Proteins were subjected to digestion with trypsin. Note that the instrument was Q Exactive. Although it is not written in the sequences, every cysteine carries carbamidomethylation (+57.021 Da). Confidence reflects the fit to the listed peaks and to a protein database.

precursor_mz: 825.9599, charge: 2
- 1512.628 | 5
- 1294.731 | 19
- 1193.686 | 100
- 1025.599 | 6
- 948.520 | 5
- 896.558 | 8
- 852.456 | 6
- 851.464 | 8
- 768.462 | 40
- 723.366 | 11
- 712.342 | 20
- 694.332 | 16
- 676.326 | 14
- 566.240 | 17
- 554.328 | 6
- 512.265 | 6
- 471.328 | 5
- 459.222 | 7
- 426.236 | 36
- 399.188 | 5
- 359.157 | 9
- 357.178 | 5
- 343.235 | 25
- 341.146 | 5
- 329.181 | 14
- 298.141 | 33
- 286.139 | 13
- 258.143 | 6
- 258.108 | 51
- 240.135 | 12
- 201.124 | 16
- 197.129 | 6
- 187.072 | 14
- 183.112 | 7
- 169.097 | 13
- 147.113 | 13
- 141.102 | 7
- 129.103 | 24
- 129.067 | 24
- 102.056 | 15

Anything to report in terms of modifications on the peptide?
No, none.

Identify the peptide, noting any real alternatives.
AGEVTPAEKPAEKPVK, probability 99%

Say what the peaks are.
E immonium 102.056 | b2 129.067 | y1-H2O 129.103 | internal PA-CO 141.102 | y1 147.113 | internal PA 169.097 | internal VT-H2O 183.112 | internal GE 187.072 | internal PV 197.129 | internal VT 201.124 | internal EK-H2O 240.135 | b3 258.108 | internal EK 258.143 | internal GEV 286.139 | internal PAE 298.141 | a4 329.181 | y3 343.235 | b4 357.178 | internal TPAE 399.188 | internal PAEK 426.236 | y4 471.328 | y7 768.462 | y8 896.558 | y9 1025.599 | y11 1193.686 | y12 1294.731

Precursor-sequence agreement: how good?
Error in ppm: +3.9 (calculated m/z 825.9567).

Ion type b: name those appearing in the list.
b2, b3 and b4.

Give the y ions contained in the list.
y1, y3, y4, y7, y8, y9, y11 and y12.